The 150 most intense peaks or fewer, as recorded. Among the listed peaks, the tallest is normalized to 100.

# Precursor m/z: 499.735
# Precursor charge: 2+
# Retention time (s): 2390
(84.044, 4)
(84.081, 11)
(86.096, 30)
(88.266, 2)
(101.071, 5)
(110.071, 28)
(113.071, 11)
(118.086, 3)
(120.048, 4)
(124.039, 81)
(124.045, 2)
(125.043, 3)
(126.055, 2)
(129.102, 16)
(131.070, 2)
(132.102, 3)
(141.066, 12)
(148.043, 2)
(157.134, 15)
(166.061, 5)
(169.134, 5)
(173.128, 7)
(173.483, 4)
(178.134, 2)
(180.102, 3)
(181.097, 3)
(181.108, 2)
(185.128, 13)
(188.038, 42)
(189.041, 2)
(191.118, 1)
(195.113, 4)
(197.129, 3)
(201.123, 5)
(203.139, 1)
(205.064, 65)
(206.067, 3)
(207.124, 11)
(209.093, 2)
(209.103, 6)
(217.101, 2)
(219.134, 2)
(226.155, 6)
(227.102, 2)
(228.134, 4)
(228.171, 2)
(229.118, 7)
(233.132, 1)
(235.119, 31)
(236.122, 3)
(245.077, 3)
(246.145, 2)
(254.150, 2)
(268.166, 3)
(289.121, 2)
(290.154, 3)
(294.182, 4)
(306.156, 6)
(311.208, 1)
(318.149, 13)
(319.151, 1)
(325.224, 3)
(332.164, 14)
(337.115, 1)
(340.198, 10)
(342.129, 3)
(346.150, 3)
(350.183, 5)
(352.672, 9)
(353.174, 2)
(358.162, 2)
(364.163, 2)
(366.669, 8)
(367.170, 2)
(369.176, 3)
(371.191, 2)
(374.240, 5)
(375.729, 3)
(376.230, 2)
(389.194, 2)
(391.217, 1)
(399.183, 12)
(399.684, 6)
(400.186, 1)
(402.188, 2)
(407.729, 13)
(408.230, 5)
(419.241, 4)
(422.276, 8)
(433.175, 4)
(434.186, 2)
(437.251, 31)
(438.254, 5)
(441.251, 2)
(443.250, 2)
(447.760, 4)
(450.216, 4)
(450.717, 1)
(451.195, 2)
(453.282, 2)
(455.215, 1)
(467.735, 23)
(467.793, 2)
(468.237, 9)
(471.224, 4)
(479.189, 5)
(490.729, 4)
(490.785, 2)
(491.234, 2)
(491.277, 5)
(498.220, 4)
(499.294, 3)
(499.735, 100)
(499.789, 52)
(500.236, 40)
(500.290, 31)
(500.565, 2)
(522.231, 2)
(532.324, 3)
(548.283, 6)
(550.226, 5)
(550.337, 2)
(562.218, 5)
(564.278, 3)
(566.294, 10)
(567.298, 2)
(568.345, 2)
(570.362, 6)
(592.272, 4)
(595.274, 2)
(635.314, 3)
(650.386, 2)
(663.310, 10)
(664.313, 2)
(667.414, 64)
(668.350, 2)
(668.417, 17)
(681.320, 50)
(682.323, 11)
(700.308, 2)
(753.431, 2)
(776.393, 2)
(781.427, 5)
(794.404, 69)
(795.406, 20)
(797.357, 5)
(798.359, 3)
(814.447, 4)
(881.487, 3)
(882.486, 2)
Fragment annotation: 84.044 is Imm-E-H2O, 86.096 is Imm-L/I, 110.071 is Imm-H, 132.102 is y1, 141.066 is b2-CH4SO, 203.139 is y2, 205.064 is b2, 206.067 is b2 13C, 254.150 is b3-CH4SO, 290.154 is a3, 306.156 is int. PHA, 318.149 is b3, 319.151 is b3 13C, 340.198 is y3, 342.129 is int. DEP, 346.150 is int. EPH-H2O, 358.162 is int. IDE, 364.163 is int. EPH, 369.176 is b4-CH4SO, 419.241 is y4-H2O, 433.175 is b4, 434.186 is b8(2+), 437.251 is y4, 438.254 is y4 13C, 455.215 is int. IDEP, 467.735 is parent-CH4SO(2+), 468.237 is parent-CH4SO(2+) 13C, 471.224 is y8(2+), 479.189 is int. DEPH, 490.729 is parent-H2O(2+), 491.234 is parent-H2O(2+) 13C, 498.220 is b5-CH4SO, 499.735 is parent(2+), 500.236 is parent(2+) 13C, 548.283 is y5-H2O, 562.218 is b5, 566.294 is y5, 567.298 is y5 13C, 595.274 is b6-CH4SO, 663.310 is y6-H2O, 664.313 is y6-H2O 13C, 681.320 is y6, 682.323 is y6 13C, 776.393 is y7-H2O, 794.404 is y7, 795.406 is y7 13C
Peptide: GM[Oxidation]IDEPHAI
Probability correct: 99%
Modifications: oxidation on M2
Molecular formula: C42H67N11O15S
Calculated monoisotopic mass: 997.4539 Da
Explained intensity: 47%
Cleavages seen: 8 of 8
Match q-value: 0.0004
From protein: Prolow-density lipoprotein receptor-related protein 1 (LRP1, Q07954)
Stretches of unproven order: none
Looks chimeric with: ALM[Oxidation]PPVKQV, 2+, precursor 499.79. Ions: 118.086 is y1, 185.128 is b2, 246.145 is y2, 332.164 is b3, 374.240 is y3, 570.362 is y5, 667.414 is y6, 753.431 is b7, 814.447 is y7, 881.487 is b8

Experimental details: Sample species: Homo sapiens. Recorded for this sample: run type: fraction series; strain: SK-N-MC expressing HLA-A*02:01; material: cells; health: Ewing sarcoma; treatment: interferon gamma; dose: 100 IU/mL; time: 24 h; extract: HLA class I peptides (bb7.2 immunoprecipitation); fraction: 7. No protease was added before measurement. Instrument used: Orbitrap Fusion. Fragmentation used: HCD.